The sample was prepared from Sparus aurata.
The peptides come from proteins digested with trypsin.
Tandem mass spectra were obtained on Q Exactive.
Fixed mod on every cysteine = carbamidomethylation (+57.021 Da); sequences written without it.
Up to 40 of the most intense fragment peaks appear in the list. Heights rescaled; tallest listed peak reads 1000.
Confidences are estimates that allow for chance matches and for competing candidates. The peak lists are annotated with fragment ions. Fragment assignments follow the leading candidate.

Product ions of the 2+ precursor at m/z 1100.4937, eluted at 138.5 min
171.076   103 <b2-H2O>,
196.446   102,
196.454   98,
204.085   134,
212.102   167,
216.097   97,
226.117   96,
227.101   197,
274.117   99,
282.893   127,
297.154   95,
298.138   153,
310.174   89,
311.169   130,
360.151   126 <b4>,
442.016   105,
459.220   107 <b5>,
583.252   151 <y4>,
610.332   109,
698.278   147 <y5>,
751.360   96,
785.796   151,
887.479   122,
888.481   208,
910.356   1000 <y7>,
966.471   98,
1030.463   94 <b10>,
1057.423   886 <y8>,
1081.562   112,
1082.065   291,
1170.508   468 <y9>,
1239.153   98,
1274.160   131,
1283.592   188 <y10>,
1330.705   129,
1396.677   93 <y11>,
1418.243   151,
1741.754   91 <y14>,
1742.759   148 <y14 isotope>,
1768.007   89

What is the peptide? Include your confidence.
TSGNVDDDLIIFPDDCEFK, near certain, 99%

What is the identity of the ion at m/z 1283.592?
Ion y10 is the peak at m/z 1283.592: the last 10 residues (IIFPDDCEFK), charge 1+.